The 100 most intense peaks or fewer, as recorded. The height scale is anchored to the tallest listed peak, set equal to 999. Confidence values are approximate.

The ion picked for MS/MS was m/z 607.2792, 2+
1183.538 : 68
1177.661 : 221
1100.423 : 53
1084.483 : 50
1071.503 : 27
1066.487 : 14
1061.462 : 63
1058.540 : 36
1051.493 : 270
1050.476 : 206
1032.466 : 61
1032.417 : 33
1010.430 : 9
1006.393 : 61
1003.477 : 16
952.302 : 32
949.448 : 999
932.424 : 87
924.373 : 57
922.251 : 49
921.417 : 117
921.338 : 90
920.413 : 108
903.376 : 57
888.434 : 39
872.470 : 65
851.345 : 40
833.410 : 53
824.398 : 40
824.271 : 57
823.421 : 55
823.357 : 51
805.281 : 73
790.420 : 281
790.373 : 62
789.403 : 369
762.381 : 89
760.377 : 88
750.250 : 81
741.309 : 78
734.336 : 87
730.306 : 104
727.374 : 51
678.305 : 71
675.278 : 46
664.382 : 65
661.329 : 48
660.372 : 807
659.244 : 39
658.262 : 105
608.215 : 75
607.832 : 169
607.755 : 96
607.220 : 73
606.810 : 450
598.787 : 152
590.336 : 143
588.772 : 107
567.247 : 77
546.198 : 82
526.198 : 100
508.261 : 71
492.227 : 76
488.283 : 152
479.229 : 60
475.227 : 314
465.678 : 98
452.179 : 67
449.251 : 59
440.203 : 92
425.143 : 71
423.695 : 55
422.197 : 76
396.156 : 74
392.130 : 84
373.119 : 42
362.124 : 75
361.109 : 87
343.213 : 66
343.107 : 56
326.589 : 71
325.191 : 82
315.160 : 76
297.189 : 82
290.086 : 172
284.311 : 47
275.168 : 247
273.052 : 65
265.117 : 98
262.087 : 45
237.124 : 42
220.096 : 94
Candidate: YTC[Carbamidomethyl]EATNVAGK (0.99)
PTMs: carbamidomethylation on C3; Formula: C50H80N14O19S; Error: -0.5 ppm; Cleavages seen: 7 of 10; From protein: Hemicentin-1 (HMCN1, Q96RW7); Location: 2172-2182; Organism: Homo sapiens; Observed mass: 1212.544 Da; Stretches of unproven order: A5-T6, N7-V8, G10-K11
Identified fragments:
y9: 949.448
y7: 660.372
y8: 789.403
y9^2+: 475.227
y3: 275.168
y10: 1050.476
y5: 488.283
b2: 265.117
y9-NH3: 932.424
b3: 425.143
y10-H2O: 1032.466
a2: 237.124
b9: 1010.430

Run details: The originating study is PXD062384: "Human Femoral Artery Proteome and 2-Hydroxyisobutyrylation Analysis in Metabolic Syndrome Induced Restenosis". Taxonomy: Homo sapiens. Protein cleavage by trypsin. Acquisition was done on timsTOF Pro. Fragment m/z values are singly charged equivalents where a charge could be assigned, and as recorded otherwise.